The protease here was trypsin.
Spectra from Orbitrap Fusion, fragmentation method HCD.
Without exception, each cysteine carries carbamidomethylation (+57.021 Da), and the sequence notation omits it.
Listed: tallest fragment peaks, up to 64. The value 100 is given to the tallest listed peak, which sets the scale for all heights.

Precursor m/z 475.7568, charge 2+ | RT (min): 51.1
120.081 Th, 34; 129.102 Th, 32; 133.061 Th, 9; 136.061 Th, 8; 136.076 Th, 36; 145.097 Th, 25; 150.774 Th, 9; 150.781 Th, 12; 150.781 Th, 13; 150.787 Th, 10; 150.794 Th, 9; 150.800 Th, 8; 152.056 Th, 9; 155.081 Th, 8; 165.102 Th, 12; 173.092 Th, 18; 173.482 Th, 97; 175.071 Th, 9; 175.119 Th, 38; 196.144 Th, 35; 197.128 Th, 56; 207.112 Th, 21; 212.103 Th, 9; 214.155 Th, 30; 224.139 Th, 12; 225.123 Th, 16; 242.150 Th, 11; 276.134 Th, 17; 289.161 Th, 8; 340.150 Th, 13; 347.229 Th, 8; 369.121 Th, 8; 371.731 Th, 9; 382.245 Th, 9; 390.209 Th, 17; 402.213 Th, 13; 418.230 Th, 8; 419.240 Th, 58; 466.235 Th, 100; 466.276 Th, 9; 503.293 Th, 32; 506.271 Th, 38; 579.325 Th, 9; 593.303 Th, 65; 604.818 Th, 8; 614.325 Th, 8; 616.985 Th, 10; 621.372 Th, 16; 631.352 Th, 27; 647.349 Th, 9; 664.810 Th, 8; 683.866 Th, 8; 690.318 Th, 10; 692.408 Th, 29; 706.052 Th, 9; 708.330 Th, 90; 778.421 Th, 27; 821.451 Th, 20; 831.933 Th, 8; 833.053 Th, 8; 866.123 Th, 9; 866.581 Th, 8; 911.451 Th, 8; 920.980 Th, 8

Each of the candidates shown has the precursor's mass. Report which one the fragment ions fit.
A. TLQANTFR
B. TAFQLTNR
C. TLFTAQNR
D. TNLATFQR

It's B: TAFQLTNR. b and y ion matches: 1 for A, 7 for B, 2 for C and 1 for D.

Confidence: 0.99
Peak labels: y1+ at 175.119, imm F at 120.081, y4+ at 503.293, y5+ at 631.352, y6+ at 778.421, a2+ at 145.097, b2+ at 173.092, y3+ at 390.209, y2+ at 289.161, b2-H2O+ at 155.081, y5-NH3+ at 614.325